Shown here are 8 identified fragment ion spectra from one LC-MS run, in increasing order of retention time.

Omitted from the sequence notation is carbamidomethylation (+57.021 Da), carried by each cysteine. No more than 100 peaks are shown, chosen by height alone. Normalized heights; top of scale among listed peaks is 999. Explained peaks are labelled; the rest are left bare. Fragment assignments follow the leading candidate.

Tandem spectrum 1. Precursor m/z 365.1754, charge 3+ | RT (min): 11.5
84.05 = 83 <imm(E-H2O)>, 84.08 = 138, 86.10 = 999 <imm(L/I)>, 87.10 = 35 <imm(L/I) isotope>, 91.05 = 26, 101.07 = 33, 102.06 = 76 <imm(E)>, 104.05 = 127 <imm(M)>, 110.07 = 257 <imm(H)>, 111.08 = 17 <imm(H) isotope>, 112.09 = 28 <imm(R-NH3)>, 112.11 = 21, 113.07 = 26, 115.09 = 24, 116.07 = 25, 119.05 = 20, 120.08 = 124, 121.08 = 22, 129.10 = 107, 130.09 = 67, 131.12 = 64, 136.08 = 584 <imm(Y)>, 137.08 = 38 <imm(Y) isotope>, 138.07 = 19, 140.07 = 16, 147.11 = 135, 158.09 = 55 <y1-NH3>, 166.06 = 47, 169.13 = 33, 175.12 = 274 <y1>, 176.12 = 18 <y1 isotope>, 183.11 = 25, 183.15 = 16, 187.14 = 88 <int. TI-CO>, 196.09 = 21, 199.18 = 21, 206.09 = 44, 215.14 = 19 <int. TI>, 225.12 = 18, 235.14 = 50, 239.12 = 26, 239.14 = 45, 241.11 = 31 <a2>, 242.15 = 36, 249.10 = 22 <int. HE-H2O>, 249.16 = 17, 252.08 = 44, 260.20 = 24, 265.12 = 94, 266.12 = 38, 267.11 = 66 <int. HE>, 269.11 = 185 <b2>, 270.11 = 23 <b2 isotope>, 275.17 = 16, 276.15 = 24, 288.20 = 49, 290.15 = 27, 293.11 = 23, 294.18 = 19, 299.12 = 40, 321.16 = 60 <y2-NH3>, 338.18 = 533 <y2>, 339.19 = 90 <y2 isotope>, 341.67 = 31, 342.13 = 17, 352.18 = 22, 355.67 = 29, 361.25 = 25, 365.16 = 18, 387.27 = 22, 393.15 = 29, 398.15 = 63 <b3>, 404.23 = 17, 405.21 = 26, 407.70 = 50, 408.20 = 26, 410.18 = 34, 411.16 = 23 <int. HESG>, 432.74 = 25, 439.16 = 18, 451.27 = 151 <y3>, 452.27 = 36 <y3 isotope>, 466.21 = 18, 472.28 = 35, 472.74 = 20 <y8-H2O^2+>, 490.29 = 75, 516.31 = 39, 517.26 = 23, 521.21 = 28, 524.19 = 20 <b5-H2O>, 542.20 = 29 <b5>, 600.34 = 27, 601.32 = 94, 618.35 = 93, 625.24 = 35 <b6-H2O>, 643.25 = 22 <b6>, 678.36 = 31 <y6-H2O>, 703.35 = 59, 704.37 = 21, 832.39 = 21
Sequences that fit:
#1 MHESGTIYR 99%
Mods: none | Intensity explained: 62% | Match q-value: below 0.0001 | Neutral mass: 1092.504 Da | Order not fixed by the main ion series: M1-H2, S4-G5

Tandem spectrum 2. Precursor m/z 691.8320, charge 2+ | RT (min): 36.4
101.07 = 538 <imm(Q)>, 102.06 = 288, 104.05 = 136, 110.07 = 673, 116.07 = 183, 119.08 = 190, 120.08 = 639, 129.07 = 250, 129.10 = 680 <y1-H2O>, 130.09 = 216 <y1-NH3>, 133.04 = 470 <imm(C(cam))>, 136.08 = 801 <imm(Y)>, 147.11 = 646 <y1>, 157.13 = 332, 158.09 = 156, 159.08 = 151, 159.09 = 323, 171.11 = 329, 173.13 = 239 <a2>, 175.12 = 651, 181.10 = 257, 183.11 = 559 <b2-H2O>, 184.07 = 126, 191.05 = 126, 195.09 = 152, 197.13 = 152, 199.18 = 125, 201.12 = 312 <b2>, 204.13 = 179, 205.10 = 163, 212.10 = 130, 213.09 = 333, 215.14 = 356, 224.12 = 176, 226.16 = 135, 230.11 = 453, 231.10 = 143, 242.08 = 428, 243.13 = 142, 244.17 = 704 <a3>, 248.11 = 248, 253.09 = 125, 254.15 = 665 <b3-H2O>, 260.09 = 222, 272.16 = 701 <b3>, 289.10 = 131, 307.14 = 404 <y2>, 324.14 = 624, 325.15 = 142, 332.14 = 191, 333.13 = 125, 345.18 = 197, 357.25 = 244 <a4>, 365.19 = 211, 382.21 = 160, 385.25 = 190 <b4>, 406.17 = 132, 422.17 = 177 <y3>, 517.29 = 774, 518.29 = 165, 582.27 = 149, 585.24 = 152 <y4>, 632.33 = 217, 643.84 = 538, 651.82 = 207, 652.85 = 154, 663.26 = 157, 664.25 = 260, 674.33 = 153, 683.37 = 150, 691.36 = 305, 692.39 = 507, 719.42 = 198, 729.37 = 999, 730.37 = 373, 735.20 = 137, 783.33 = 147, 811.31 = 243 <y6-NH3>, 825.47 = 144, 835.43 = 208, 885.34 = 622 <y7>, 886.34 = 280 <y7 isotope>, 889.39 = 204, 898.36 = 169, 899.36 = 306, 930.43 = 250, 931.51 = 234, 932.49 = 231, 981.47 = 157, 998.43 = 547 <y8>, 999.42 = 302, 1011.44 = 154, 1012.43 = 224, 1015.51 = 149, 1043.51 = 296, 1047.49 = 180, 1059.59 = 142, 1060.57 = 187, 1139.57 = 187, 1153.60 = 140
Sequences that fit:
#1 ISAILGQDYDCK 90%
Mods: only the fixed ones | Intensity explained: 32% | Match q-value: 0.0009 | Neutral mass: 1381.649 Da | Order not fixed by the main ion series: I1-S2, G6-D8

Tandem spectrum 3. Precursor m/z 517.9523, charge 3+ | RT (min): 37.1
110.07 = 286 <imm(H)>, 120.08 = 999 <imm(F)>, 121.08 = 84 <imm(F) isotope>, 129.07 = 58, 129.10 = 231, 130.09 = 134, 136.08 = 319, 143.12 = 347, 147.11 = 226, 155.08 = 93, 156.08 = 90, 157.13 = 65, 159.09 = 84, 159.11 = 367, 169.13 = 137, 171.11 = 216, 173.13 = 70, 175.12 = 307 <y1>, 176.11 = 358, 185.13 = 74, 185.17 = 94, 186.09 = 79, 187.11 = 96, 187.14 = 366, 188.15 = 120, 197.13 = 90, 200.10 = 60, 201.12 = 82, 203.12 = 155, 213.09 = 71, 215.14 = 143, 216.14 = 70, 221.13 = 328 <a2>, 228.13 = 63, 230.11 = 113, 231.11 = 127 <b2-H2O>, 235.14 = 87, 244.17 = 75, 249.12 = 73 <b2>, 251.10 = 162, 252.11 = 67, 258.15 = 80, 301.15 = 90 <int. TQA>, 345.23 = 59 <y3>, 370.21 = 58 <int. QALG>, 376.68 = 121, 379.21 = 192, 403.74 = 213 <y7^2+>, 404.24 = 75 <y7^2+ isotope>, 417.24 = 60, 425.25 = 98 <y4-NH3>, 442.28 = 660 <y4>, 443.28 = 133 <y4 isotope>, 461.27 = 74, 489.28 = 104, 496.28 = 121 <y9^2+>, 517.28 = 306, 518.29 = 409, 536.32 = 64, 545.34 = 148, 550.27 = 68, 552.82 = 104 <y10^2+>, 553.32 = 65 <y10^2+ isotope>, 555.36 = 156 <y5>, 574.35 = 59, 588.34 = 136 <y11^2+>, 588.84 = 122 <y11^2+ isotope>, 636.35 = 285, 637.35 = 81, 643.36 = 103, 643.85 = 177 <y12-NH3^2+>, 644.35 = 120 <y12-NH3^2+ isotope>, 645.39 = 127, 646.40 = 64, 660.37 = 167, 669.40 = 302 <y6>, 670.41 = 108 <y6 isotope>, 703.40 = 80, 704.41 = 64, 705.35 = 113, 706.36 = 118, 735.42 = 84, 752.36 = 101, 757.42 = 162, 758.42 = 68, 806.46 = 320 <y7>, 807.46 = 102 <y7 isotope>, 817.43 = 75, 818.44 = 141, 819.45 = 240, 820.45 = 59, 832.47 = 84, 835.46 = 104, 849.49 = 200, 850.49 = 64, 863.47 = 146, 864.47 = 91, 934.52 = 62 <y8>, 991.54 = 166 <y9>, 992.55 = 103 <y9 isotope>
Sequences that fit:
#1 FTQALGQHNIPGLR 99%
Mods: none | Intensity explained: 38% | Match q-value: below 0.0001 | Neutral mass: 1550.835 Da | Order not fixed by the main ion series: F1-T2, G12-L13

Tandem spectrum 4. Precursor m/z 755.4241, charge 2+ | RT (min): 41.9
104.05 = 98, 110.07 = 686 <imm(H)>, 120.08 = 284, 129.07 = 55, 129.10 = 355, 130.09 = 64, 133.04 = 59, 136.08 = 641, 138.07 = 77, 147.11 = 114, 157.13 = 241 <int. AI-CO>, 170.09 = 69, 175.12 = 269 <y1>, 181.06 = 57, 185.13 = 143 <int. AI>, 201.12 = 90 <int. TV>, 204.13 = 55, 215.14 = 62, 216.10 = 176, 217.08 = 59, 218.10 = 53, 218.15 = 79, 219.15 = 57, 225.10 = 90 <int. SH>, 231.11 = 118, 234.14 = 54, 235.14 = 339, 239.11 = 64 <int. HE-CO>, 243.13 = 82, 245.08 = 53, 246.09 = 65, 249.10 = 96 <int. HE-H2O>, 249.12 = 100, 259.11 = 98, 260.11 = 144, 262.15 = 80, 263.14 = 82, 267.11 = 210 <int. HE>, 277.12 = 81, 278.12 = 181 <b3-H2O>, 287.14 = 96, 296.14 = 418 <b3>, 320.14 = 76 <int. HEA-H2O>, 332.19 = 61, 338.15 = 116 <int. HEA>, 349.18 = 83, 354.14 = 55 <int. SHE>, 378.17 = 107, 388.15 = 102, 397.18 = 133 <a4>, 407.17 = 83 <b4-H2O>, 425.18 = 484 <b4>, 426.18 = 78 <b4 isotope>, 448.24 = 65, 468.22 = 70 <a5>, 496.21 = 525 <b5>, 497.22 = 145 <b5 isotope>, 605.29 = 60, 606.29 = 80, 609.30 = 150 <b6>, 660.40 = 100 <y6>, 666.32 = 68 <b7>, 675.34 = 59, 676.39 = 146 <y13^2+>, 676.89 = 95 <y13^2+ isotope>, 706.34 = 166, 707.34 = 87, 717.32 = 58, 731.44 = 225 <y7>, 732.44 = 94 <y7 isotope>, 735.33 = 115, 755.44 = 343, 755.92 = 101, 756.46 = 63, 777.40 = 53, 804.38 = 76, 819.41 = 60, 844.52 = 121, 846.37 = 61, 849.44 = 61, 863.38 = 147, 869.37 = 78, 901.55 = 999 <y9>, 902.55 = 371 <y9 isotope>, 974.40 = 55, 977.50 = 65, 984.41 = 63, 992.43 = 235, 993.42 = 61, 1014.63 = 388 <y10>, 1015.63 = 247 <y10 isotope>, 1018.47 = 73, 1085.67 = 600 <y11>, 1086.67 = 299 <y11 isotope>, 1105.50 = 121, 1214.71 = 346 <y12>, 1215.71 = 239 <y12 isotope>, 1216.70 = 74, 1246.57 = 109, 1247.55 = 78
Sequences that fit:
#1 ASHEAIGLATVTALR 99%
Mods: none | Intensity explained: 55% | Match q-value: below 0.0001 | Neutral mass: 1508.834 Da | Order not fixed by the main ion series: A1-S2, T10-L14

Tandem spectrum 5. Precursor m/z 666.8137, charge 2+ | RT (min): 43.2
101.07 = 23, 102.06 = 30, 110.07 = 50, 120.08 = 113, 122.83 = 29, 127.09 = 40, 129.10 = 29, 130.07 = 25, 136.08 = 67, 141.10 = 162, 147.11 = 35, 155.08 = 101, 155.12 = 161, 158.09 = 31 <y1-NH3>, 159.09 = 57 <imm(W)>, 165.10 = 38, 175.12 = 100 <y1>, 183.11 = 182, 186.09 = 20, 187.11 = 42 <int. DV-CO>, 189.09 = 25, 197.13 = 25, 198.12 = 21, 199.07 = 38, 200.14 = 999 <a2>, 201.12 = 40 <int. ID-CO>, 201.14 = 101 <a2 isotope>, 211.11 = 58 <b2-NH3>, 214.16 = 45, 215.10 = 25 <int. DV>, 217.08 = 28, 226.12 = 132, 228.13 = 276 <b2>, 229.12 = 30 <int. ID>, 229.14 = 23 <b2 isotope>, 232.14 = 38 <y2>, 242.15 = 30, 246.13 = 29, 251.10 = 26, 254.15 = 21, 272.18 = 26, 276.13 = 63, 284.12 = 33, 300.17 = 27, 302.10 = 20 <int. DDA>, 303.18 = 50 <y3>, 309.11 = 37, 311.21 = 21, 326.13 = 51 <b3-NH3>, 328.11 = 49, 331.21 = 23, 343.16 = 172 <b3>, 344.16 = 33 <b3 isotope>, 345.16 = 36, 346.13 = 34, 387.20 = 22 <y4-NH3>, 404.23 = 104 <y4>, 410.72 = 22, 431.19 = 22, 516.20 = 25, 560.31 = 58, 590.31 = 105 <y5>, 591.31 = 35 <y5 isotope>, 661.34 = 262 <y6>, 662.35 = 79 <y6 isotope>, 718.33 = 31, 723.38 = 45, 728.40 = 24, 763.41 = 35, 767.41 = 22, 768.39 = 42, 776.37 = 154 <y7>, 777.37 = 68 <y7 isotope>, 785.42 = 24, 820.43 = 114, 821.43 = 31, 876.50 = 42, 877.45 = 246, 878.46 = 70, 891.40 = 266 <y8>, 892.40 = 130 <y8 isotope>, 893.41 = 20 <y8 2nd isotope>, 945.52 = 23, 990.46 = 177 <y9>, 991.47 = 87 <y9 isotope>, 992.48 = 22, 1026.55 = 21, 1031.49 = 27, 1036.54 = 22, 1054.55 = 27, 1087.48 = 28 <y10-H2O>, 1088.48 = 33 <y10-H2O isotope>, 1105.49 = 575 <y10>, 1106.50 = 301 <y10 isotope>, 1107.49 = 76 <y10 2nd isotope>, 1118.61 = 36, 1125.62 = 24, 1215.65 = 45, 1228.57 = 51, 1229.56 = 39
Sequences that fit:
#1 NIDVDDAWTAGR 99%
Mods: none | Intensity explained: 60% | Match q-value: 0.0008 | Neutral mass: 1331.613 Da | Order not fixed by the main ion series: N1-I2

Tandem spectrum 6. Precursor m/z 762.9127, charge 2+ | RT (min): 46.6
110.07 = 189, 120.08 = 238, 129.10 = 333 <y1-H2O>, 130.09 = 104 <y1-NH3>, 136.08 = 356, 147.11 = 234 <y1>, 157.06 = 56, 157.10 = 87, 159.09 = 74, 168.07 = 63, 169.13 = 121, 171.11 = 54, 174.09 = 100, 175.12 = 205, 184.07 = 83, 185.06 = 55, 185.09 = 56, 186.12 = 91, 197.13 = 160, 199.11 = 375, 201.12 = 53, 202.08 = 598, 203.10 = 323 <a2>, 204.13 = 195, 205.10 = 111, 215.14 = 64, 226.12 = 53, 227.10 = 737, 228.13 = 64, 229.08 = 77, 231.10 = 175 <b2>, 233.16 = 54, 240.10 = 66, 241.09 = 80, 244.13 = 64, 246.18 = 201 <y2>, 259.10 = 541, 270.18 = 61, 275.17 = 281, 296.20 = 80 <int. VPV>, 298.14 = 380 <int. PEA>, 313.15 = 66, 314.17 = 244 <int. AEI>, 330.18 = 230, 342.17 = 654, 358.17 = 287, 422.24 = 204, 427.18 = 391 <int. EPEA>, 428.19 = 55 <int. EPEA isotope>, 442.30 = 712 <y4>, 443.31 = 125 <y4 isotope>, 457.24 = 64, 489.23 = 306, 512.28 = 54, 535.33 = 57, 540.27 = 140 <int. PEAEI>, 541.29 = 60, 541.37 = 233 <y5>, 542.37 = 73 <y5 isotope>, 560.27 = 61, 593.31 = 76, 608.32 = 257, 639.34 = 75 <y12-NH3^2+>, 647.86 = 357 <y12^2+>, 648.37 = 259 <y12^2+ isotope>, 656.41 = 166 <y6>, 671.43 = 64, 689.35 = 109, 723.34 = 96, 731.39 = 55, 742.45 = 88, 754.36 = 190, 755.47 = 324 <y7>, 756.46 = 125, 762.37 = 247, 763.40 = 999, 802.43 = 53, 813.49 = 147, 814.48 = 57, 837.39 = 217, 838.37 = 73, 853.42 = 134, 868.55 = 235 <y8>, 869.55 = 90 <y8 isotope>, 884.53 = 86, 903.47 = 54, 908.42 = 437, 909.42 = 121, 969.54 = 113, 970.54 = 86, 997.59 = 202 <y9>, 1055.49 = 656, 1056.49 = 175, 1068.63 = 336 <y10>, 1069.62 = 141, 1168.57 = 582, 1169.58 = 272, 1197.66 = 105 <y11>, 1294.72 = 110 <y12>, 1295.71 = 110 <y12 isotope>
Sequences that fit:
#1 TEPEAEIVDVPVVK 99%
Mods: none | Intensity explained: 32% | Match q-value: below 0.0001 | Neutral mass: 1523.811 Da | Order not fixed by the main ion series: T1-E2, P11-V12
Probably co-isolated: NSGVLFANDANFTR (2+), giving y1 175.12, b2 202.08, b3 259.10, b4 358.17, y5 608.32, y6 723.34, y7 837.39, y8 908.42, y9 1055.49, y10 1168.57

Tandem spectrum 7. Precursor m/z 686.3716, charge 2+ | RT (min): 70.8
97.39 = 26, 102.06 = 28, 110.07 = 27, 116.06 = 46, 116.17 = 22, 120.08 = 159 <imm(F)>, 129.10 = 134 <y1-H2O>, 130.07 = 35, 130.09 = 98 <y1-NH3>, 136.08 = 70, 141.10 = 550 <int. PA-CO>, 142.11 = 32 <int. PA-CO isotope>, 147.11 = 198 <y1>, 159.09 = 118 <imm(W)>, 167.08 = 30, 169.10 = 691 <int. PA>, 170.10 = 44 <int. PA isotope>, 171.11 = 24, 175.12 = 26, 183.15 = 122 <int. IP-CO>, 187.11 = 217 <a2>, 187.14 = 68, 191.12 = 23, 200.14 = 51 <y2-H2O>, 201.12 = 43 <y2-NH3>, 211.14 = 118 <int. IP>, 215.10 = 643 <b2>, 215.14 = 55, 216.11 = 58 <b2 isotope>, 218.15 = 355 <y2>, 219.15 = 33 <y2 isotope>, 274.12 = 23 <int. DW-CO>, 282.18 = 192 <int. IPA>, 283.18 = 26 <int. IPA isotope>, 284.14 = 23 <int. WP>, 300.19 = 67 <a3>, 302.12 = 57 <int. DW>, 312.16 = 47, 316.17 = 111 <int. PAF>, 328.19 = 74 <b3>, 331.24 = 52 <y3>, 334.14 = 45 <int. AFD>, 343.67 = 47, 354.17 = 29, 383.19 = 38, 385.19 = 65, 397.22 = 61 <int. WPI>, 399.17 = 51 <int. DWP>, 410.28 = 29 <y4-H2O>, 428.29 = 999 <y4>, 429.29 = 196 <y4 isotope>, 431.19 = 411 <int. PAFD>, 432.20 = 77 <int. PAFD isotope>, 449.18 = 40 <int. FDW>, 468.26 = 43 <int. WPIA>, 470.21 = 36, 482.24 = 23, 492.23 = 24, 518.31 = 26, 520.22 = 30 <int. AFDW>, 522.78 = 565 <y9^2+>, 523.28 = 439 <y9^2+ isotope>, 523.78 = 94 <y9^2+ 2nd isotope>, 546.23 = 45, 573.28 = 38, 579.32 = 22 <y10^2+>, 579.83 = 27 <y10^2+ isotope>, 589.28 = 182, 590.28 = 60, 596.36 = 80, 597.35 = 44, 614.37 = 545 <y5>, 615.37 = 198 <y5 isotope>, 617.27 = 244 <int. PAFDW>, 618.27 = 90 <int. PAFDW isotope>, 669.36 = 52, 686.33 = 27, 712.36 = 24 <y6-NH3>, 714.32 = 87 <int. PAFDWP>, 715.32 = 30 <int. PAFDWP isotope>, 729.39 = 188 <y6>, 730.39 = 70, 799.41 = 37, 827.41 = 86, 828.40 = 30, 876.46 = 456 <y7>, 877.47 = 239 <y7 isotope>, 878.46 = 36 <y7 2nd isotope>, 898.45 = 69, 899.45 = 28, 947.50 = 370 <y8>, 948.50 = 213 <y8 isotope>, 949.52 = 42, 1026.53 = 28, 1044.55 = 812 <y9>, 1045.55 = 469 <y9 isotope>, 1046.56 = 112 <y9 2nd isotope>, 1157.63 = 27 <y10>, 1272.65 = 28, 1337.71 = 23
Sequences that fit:
#1 VDIPAFDWPIAK 99%
Mods: none | Intensity explained: 87% | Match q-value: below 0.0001 | Neutral mass: 1370.729 Da | Order not fixed by the main ion series: V1-D2

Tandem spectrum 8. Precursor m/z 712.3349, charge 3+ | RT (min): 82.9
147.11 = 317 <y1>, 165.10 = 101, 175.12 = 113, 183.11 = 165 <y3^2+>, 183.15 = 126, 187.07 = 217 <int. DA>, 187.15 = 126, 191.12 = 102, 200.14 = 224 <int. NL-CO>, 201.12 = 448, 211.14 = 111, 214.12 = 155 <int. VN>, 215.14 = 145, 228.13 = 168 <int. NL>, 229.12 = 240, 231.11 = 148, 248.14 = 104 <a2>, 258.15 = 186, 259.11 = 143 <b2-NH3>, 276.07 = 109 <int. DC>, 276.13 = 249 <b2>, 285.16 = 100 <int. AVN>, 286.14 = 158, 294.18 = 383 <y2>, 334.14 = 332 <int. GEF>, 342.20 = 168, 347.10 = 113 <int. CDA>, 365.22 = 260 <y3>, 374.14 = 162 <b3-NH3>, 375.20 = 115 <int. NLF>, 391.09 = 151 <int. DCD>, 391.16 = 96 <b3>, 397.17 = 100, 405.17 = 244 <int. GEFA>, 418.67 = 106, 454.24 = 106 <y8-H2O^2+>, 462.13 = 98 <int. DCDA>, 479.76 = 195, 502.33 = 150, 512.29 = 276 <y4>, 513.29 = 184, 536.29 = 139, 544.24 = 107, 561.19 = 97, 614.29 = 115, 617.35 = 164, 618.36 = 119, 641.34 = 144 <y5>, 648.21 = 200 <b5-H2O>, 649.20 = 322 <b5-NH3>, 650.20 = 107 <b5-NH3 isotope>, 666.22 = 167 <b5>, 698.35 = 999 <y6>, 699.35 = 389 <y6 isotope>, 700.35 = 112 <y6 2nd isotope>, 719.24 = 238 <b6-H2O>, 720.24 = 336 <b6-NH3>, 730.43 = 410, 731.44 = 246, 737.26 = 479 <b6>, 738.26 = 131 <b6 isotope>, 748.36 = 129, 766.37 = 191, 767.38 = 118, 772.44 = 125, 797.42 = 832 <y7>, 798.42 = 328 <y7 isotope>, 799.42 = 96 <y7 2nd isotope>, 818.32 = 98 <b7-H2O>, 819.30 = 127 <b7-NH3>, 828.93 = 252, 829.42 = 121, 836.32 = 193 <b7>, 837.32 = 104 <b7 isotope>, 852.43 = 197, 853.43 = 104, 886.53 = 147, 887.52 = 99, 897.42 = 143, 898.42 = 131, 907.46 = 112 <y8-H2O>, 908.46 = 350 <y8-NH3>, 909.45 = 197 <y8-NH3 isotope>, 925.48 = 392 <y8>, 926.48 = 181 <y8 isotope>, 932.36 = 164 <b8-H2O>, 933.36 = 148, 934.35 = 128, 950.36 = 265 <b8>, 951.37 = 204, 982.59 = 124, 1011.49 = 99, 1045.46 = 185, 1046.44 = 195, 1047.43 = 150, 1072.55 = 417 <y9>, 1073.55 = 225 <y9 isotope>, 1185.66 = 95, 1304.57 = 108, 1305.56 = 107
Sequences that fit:
#1 QFDCDAVNLFQVGEFAFK 99%
Mods: only the fixed ones | Intensity explained: 61% | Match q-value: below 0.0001 | Neutral mass: 2133.983 Da | Order not fixed by the main ion series: Q1-F2, C4-D5
Probably co-isolated: DLGIHTEMFSDGVLDLIEK (3+), giving b2 229.12, b3 286.14, y4 502.33, y5 617.35, y6 730.43, b7 766.37, y8 886.53, b8 897.42

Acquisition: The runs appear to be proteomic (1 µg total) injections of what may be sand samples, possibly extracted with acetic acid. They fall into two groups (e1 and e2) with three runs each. Enzymatic digestion was performed using trypsin. Fragmentation mode: HCD.